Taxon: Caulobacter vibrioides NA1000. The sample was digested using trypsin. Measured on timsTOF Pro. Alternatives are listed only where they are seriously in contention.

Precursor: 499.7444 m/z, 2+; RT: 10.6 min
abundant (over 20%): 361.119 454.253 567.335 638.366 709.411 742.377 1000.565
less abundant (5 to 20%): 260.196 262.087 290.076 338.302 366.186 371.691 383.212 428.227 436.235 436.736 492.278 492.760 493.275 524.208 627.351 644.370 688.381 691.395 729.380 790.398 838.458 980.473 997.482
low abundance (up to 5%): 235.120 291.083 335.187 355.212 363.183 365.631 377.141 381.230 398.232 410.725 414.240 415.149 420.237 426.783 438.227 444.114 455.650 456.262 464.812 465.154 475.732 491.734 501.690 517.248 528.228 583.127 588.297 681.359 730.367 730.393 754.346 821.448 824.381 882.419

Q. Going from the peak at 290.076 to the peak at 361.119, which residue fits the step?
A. Peak-to-peak difference 71.043; matches alanine (A), residue mass 71.037.

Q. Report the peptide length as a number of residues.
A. 9 residues.

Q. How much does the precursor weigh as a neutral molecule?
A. 997.474 Da, i.e. (m/z − 1.00728) × 2.

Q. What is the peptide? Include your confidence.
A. C(cam)EAALAHAR
Conf.: almost certain, 99%
Also possible: n/a

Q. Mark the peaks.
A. 262.087 (a2), 290.076 (b2), 355.212 (y7²⁺), 361.119 (b3), 366.186 (y3-NH3), 383.212 (y3), 410.725 (y8-H2O²⁺), 454.253 (y4), 567.335 (y5), 638.366 (y6), 709.411 (y7), 824.381 (b8), 838.458 (y8)